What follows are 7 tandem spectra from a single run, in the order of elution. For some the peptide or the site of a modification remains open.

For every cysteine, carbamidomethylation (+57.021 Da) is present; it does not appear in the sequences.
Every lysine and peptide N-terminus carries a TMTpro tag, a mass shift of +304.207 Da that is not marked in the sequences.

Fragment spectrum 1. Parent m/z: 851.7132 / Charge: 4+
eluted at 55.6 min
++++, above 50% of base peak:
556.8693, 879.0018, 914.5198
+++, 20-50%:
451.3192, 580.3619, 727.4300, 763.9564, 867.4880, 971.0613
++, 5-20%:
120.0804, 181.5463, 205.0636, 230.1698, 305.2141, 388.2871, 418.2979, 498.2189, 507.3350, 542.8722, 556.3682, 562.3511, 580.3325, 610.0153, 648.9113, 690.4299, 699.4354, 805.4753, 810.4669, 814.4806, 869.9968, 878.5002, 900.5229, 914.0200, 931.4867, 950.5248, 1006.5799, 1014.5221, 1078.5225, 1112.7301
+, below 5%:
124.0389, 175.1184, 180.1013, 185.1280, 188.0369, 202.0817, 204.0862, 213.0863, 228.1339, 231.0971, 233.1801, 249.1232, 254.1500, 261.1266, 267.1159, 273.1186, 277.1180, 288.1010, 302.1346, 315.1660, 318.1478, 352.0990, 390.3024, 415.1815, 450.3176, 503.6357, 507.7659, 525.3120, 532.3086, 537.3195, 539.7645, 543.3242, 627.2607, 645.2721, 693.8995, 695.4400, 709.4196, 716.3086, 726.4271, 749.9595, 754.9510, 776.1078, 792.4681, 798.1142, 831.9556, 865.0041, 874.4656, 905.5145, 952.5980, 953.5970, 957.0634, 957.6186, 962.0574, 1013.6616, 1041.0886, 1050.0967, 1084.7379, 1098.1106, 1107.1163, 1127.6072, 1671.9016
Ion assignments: 556.8693 b4(2+), 914.5198 b11(2+), 879.0018 b10(2+), 451.3192 y1, 727.4300 y3, 580.3619 y2, 763.9564 b8(2+), 971.0613 b12(2+), 867.4880 y5-CH4SO, 931.4867 y5, 507.3350 b3(2+), 1006.5799 b13(2+), 1112.7301 b4, 814.4806 b9(2+), 418.2979 b1, 648.9113 b6(2+), 1014.5221 y6-CH4SO, 305.2141 intact tag, 699.4354 b7(2+), 805.4753 b9-H2O(2+), 869.9968 b10-H2O(2+), 205.0636 int. M[+15.9949]G, 562.3511 y2-H2O, 1078.5225 y6, 690.4299 b7-H2O(2+), 810.4669 y4-CH4SO, 120.0804 imm F, 352.0990 int. M[+15.9949]GM[+15.9949], 905.5145 b11-H2O(2+), 874.4656 y4, 1013.6616 b3, 1041.0886 b14-H2O(2+), 202.0817 int. SN, 507.7659 y6-CH4SO(2+), 390.3024 a1, 645.2721 int. PSTETE, 302.1346 int. TEA, 1098.1106 b15-H2O(2+), 185.1280 int. AL, 315.1660 int. SNL, 318.1478 int. LM[+15.9949]G, 1050.0967 b14(2+), 231.0971 int. TE, 415.1815 int. PSTE, 1107.1163 b15(2+), 213.0863 int. TE-H2O, 261.1266 int. LM[+15.9949], 249.1232 int. FE-CO, 539.7645 y6(2+), 1084.7379 a4, 695.4400 int. YKV, 709.4196 y3-H2O, 754.9510 b8-H2O(2+), 1127.6072 y7-CH4SO, 228.1339 int. NL, 962.0574 b12-H2O(2+), 277.1180 int. FE, 273.1186 int. ASN
Candidate sequences: {"IYKVPSTETEALASNLM[+15.9949]GM[+15.9949]FEK": 0.99}
Monoisotopic mass: 3402.8237 Da
Precursor mass error: +0.0 ppm
Backbone bonds with an ion: 19 of 21
Protein's organism: Mus musculus
Order not shown by the fragments: Y2-K3, P5-S6

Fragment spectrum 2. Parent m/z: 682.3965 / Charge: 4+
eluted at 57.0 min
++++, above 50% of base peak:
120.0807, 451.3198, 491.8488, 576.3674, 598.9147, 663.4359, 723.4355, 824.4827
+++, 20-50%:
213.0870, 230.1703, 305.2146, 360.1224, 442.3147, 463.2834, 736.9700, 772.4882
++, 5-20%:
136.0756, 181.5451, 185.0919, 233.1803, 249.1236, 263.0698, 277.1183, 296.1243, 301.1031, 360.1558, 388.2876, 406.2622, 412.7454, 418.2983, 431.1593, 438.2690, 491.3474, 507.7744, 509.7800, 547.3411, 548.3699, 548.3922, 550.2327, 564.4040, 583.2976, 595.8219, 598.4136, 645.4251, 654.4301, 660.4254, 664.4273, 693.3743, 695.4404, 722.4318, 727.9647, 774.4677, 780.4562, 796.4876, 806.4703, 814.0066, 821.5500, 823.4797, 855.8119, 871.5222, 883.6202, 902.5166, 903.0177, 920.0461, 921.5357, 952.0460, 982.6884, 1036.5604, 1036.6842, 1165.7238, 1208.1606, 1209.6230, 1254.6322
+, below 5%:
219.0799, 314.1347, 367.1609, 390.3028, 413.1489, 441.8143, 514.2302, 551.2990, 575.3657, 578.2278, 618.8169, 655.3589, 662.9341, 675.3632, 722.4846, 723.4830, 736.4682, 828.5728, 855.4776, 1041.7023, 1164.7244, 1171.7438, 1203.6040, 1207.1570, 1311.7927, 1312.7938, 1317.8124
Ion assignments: 824.4827 b5, 723.4355 b4, 576.3674 b3, 451.3198 y1, 491.8488 y3(2+), 598.9147 y5(2+), 663.4359 y6(2+), 120.0807 imm F, 736.9700 y7(2+), 360.1224 int. PDM[+15.9949], 213.0870 int. PD, 442.3147 y2(2+), 305.2146 intact tag, 463.2834 b2, 772.4882 y8(2+), 548.3922 y4(2+), 431.1593 int. PDM[+15.9949]A, 806.4703 b5-H2O, 695.4404 a4, 1036.5604 b7, 548.3699 a3, 406.2622 b1, 654.4301 y6-H2O(2+), 796.4876 a5, 883.6202 y2, 920.0461 y11-CH4SO(2+), 982.6884 y3, 296.1243 int. TPD-H2O, 185.0919 int. PD-CO, 1254.6322 b9, 727.9647 y7-H2O(2+), 263.0698 int. DM[+15.9949], 249.1236 int. FT, 952.0460 y11(2+), 921.5357 b6, 277.1183 int. FE, 578.2278 int. PDM[+15.9949]AF, 314.1347 int. TPD, 219.0799 int. M[+15.9949]A
Candidate sequences: {"TGLFTPDM[+15.9949]AFETIVKK": 0.99}
Monoisotopic mass: 2725.5546 Da
Precursor mass error: +0.8 ppm
Backbone bonds with an ion: 15 of 15
Protein's organism: Mus musculus
Order not shown by the fragments: none

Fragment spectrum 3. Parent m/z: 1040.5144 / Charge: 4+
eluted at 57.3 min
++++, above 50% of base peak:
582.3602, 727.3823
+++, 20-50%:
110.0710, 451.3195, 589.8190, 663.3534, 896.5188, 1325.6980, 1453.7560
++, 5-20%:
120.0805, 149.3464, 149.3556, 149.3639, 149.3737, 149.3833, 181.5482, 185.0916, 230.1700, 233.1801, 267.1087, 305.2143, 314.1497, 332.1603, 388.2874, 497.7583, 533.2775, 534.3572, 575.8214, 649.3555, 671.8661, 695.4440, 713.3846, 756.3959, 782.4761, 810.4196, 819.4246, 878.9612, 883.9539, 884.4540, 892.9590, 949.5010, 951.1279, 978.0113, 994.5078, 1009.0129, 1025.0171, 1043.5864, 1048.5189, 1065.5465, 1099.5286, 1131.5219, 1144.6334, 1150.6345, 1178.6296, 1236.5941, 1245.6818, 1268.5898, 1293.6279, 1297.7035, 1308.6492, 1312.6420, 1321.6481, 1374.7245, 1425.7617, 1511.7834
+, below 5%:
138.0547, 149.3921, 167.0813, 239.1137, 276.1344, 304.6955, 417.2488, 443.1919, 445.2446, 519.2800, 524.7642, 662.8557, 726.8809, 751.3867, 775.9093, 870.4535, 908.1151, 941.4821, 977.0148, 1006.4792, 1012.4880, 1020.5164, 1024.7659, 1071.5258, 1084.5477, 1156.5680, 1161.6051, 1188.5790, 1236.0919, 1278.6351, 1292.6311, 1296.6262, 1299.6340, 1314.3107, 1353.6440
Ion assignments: 727.3823 b9(2+), 582.3602 y2, 451.3195 y1, 663.3534 b8(2+), 589.8190 b7(2+), 1453.7560 b9, 896.5188 y5, 1325.6980 b8, 110.0710 imm H, 819.4246 b11(2+), 120.0805 imm F, 782.4761 y4, 533.2775 b6(2+), 1425.7617 a9, 1178.6296 b7, 892.9590 b12(2+), 1245.6818 y8, 695.4440 y3, 1043.5864 y6, 267.1087 int. HE, 884.4540 b12-H2O(2+)+i, 949.5010 b13(2+), 1144.6334 y7, 497.7583 b5(2+), 1297.7035 a8, 1374.7245 y9, 314.1497 int. PSF-H2O, 883.9539 b12-H2O(2+), 978.0113 b14(2+), 810.4196 b11-H2O(2+), 756.3959 y10(2+), 1065.5465 b6, 332.1603 int. PSF, 1150.6345 a7, 1511.7834 y10, 305.2143 intact tag, 994.5078 b5, 1236.5941 y29(3+), 1321.6481 y21-CH4SO(2+), 1099.5286 y17-CH4SO(2+), 1048.5189 b6-NH3, 1131.5219 y17(2+), 185.0916 int. PS, 775.9093 b10(2+), 751.3867 b3-NH3, 524.7642 b6-NH3(2+), 167.0813 int. PS-H2O, 445.2446 int. PSFL, 1161.6051 b7-NH3, 276.1344 int. FQ, 1353.6440 y21(2+), 239.1137 int. HE-CO, 304.6955 b2(2+)
Candidate sequences: {"FRCPEALFQPSFLGM[+15.9949]ESCGIHETTFNSIMK": 0.99}
Monoisotopic mass: 4158.0332 Da
Precursor mass error: -1.1 ppm
Backbone bonds with an ion: 22 of 29
Order not shown by the fragments: C3-E5, M15-I20

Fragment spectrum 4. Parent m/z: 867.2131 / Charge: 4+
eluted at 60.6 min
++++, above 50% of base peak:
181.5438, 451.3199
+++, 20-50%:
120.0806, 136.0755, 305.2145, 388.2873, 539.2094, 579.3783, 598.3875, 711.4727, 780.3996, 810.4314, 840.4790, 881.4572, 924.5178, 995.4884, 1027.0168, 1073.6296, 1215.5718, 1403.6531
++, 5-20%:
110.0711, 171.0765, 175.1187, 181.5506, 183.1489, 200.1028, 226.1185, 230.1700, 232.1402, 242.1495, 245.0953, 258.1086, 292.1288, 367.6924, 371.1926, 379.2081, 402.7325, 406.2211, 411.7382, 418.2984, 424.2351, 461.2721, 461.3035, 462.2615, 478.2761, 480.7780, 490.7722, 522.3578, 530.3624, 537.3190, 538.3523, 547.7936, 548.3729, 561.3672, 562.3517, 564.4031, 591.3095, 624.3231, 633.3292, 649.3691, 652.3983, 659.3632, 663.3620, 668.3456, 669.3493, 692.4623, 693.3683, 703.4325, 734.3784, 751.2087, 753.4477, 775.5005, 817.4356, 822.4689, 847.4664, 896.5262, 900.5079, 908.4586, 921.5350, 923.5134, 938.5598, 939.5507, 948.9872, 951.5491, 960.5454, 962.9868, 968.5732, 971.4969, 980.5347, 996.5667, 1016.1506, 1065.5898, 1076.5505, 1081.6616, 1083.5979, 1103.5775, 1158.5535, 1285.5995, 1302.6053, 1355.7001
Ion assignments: 451.3199 y1, 1073.6296 b6, 881.4572 b12(2+), 136.0755 imm Y, 579.3783 y2, 305.2145 intact tag, 1027.0168 b14(2+), 960.5454 b5, 822.4689 y4-NH3, 424.2351 b4(2+), 692.4623 y3, 847.4664 b4, 734.3784 b3, 962.9868 b13(2+), 537.3190 b6(2+), 480.7780 b5(2+), 938.5598 y5-CH4SO, 562.3517 y2-NH3, 110.0711 imm H, 775.5005 y4-CH4SO, 1076.5505 b15(2+), 367.6924 b3(2+), 561.3672 y2-H2O, 411.7382 y4-NH3(2+), 659.3632 b8(2+)
Candidate sequences: {"EYHILLPM[+15.9949]SLDEYQVAQLYM[+15.9949]IQK": 0.99}
Monoisotopic mass: 3464.8221 Da
Precursor mass error: +0.3 ppm
Backbone bonds with an ion: 12 of 22
Protein's organism: Mus musculus
Order not shown by the fragments: E1-H3, P7-M8, S9-E12, A16-M20

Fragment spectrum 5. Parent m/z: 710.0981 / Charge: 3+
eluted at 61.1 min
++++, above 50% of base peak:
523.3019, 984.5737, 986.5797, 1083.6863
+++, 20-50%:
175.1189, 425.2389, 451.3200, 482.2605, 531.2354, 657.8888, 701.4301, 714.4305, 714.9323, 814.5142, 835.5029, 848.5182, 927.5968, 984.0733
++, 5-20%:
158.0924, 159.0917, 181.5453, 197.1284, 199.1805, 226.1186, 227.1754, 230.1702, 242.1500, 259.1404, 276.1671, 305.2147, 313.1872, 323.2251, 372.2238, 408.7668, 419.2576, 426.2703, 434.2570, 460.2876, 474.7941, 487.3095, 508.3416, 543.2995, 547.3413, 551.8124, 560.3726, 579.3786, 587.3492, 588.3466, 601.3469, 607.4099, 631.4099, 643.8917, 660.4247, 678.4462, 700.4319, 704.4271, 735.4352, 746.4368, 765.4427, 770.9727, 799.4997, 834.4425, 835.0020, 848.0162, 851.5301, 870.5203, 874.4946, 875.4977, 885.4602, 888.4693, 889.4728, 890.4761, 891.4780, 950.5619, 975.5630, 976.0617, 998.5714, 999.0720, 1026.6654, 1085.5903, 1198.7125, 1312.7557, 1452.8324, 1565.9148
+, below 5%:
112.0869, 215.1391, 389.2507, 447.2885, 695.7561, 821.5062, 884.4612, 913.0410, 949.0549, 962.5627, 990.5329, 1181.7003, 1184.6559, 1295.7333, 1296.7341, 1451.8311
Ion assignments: 1083.6863 y10, 523.3019 b6(2+), 714.9323 b10(2+)+i, 175.1189 y1, 714.4305 b10(2+), 657.8888 b9(2+), 927.5968 y8, 835.5029 b12(2+)+i, 701.4301 y6, 814.5142 y7, 547.3413 b2, 835.0020 b12(2+), 588.3466 y5, 870.5203 b13(2+), 434.2570 b1, 770.9727 b11(2+), 1312.7557 y12, 660.4247 b3, 704.4271 prec-NH3(3+), 259.1404 y2-NH3, 408.7668 b4(2+), 848.0162 y15(2+), 601.3469 b8(2+), 460.2876 y4, 1198.7125 y11, 1085.5903 b7-NH3, 313.1872 int. LQA, 197.1284 int. LT-H2O, 1452.8324 y13-NH3+i, 305.2147 intact tag, 543.2995 b7-NH3(2+), 158.0924 y1-NH3, 799.4997 b4-NH3, 276.1671 y2, 227.1754 int. II, 551.8124 b7(2+), 242.1500 int. LQ, 199.1805 int. II-CO, 1026.6654 y9, 426.2703 int. LLQA, 372.2238 y3-NH3, 1451.8311 y13-NH3, 389.2507 y3, 1296.7341 y12-NH3+i, 112.0869 imm R-NH3, 215.1391 int. LT, 1184.6559 b8-NH3, 1295.7333 y12-NH3
Candidate sequences: {"EIIRNDGVLLLQALTR": 0.99}
Monoisotopic mass: 2127.2700 Da
Precursor mass error: +1.1 ppm
Backbone bonds with an ion: 15 of 15
Protein's organism: Mus musculus
Order not shown by the fragments: none

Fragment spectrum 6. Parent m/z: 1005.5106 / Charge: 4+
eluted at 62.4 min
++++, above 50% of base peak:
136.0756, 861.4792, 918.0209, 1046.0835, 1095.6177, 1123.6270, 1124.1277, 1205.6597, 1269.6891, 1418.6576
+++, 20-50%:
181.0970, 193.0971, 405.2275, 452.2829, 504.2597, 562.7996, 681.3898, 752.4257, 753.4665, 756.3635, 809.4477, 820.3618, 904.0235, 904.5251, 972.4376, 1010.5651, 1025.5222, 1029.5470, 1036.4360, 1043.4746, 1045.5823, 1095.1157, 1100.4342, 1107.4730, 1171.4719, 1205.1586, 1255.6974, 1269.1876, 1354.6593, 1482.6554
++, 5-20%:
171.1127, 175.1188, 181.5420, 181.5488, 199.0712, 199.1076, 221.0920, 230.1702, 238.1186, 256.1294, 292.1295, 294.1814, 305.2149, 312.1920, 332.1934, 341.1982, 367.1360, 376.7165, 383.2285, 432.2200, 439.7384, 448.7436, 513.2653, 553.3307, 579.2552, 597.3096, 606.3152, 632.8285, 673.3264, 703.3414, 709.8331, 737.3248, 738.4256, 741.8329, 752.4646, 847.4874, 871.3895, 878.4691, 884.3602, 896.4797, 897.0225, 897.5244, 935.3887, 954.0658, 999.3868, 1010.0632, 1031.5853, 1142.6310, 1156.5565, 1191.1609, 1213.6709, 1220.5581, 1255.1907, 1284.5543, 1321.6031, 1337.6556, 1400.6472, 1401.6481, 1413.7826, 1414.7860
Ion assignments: 1124.1277 b20(2+)+i, 1269.6891 b22(2+)+i, 1046.0835 b18(2+)+i, 861.4792 b14(2+), 1123.6270 b20(2+), 1205.6597 b21(2+)+i, 1418.6576 y13-CH4SO, 1095.6177 b19(2+)+i, 136.0756 imm Y, 918.0209 b15(2+), 1045.5823 b18(2+), 1107.4730 y10-CH4SO, 681.3898 b3, 1269.1876 b22(2+), 1095.1157 b19(2+), 1205.1586 b21(2+), 1482.6554 y13, 1025.5222 b7, 1036.4360 y9-CH4SO, 1100.4342 y9, 1171.4719 y10, 752.4257 b4, 820.3618 y7-CH4SO, 452.2829 b1, 809.4477 b5, 1010.5651 b17(2+)+i, 737.3248 y6, 175.1188 y1, 896.4797 b6, 935.3887 y8-CH4SO, 294.1814 int. PTL-H2O, 741.8329 y13(2+), 553.3307 b2, 673.3264 y6-CH4SO, 999.3868 y8, 884.3602 y7, 1010.0632 b17(2+), 312.1920 int. PTL, 256.1294 int. PSA, 878.4691 b6-H2O, 1284.5543 y11, 1220.5581 y11-CH4SO, 383.2285 int. PTLA, 1321.6031 y12-CH4SO, 432.2200 y3, 709.8331 y13-CH4SO(2+), 238.1186 int. PSA-H2O, 305.2149 intact tag, 579.2552 y4
Candidate sequences: {"FTQAGSEVSALLGRIPSAVGYQPTLATDM[+15.9949]GTM[+15.9949]QER": 0.99}
Monoisotopic mass: 4018.0101 Da
Precursor mass error: +0.8 ppm
Backbone bonds with an ion: 24 of 34
Protein's organism: Mus musculus
Order not shown by the fragments: V8-R14, P16-S17, P23-T24, G30-T31, Q33-E34

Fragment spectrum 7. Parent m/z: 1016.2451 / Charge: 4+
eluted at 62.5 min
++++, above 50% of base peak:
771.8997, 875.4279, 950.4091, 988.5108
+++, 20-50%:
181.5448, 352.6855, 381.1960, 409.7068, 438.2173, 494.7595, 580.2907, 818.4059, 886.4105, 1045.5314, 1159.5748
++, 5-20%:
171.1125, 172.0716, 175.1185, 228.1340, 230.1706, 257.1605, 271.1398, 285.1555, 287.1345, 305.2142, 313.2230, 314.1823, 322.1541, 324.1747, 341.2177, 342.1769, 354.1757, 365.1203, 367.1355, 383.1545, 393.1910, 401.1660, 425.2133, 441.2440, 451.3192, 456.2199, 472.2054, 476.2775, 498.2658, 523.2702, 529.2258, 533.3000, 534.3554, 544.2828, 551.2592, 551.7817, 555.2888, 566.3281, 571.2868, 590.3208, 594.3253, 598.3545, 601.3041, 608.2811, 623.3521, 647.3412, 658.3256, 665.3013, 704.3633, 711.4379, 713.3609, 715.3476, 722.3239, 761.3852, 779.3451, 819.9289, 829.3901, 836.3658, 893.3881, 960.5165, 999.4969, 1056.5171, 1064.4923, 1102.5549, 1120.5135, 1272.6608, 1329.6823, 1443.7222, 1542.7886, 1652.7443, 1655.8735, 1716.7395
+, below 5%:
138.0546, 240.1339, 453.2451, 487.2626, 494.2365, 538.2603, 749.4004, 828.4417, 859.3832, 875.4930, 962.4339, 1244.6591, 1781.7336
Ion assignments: 409.7068 y8(2+), 381.1960 y7(2+), 352.6855 y6(2+), 818.4059 y8, 704.3633 y6, 761.3852 y7, 175.1185 y1, 647.3412 y5, 590.3208 y4, 665.3013 y17(3+), 324.1747 y5(2+), 305.2142 intact tag
Candidate sequences: {"GGEQAIKEGGAGGGFGSPM[+15.9949]DIFDM[+15.9949]FFGGGGRMQR": 0.60, "another sequence or form": 0.40}

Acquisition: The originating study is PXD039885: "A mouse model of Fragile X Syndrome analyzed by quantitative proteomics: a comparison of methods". Sample source (organism): Mus musculus. Sample conditions: material: cerebellum; tmt mix: wild type and Fmr1 knockout. The digesting enzyme was trypsin. How were the spectra acquired? On Orbitrap Eclipse, using HCD.